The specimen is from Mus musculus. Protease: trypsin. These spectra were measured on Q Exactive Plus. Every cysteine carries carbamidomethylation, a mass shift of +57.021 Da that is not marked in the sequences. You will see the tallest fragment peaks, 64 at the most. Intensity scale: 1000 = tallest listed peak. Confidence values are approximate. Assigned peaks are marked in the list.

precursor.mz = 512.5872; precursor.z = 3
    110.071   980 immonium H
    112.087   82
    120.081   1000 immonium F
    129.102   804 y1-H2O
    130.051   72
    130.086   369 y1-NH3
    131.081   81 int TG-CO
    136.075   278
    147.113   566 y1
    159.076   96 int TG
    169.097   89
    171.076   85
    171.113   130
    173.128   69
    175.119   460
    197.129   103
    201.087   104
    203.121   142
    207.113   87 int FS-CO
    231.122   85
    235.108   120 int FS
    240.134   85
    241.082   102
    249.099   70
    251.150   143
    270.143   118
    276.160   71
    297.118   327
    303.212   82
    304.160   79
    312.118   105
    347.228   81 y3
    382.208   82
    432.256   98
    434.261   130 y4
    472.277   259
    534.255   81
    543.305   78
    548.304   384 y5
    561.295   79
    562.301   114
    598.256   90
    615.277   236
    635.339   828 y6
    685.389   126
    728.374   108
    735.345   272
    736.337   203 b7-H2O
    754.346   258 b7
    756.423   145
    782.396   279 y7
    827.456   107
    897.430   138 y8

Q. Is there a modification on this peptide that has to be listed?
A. None.

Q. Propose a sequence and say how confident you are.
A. KHNTGTDFSNSSIK
Chance of being right: 99%